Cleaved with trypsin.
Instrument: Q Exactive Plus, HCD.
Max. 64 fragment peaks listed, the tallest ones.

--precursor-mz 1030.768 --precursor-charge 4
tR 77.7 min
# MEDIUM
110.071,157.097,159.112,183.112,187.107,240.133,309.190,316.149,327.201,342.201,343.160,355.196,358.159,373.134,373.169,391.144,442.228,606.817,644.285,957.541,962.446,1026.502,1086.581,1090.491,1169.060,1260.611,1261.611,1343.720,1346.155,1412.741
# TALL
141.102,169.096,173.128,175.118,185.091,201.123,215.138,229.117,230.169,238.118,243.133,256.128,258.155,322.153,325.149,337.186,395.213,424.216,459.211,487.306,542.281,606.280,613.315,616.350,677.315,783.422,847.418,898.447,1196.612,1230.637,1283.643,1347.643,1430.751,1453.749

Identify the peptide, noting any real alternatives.
LDLEEK[TMT6plex]EGSLSPASVSSDTLSDLGISGLQDGLAFHM[Oxidation]R, probability 95%

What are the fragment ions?
110.071 -> imm. H; 175.118 -> y1; 201.123 -> a2; 229.117 -> b2; 230.169 -> cleaved tag; 238.118 -> SPA-H2O internal; 256.128 -> SPA internal; 258.155 -> y2-CH4SO; 316.149 -> LSD internal; 322.153 -> y2; 342.201 -> b3; 343.160 -> SPAS internal; 355.196 -> PASV internal; 358.159 -> DLE internal; 373.169 -> SDLG internal; 391.144 -> SSDT internal; 395.213 -> y3-CH4SO; 424.216 -> y7^2; 442.228 -> PASVS internal; 459.211 -> y3; 542.281 -> y4-CH4SO; 606.280 -> y4; 606.817 -> b9-H2O^2; 613.315 -> y5-CH4SO; 616.350 -> EEK[TMT6plex] internal; 677.315 -> y5; 783.422 -> y7-CH4SO; 847.418 -> y7; 898.447 -> y8-CH4SO; 957.541 -> b6; 962.446 -> y8; 1026.502 -> precursor-NH3^4; 1086.581 -> b7; 1196.612 -> y11-CH4SO; 1230.637 -> b9; 1260.611 -> y11; 1261.611 -> y24^2; 1283.643 -> y12-CH4SO; 1343.720 -> b10; 1347.643 -> y12; 1412.741 -> b11-H2O; 1430.751 -> b11; 1453.749 -> y14-CH4SO

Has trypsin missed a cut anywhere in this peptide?
The enzyme failed to cut after K6, giving a count of 1.

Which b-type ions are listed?
b2, b3, b6, b7, b9, b10 and b11.